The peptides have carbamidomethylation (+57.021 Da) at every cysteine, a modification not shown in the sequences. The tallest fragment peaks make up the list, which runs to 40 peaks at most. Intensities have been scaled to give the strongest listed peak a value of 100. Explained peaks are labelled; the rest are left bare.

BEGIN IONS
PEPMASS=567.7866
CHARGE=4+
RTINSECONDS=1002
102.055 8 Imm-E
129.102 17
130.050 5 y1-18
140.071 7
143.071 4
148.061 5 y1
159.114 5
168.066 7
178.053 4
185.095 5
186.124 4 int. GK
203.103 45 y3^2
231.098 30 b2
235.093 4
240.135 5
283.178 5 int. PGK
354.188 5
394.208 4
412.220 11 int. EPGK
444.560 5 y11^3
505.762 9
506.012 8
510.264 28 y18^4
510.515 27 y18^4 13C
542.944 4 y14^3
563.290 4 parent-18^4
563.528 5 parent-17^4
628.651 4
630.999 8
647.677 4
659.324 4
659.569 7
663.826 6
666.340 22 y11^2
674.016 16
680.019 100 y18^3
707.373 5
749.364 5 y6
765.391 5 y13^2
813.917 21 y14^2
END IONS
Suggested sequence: TEPGKEPPTPDKEISEKEKE
Confidence in the match: 90%
Modified residues: none | Molecular formula: C97H158N24O38 | Mass error: +0.2 ppm | Intensity explained: 71% | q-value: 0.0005 | Protein match: Protein ERGIC-53 (LMAN1, P49257) | Residues whose order the peaks leave open: T1-E2, P3-E6, P8-T9, P10-I14, S15-K17, E18-K19

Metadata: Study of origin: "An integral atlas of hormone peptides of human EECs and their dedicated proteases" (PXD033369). Sample species: Homo sapiens. Sample preparation did not include digestion with a protease. The mass spectrometer used for acquisition was Orbitrap Exploris 480.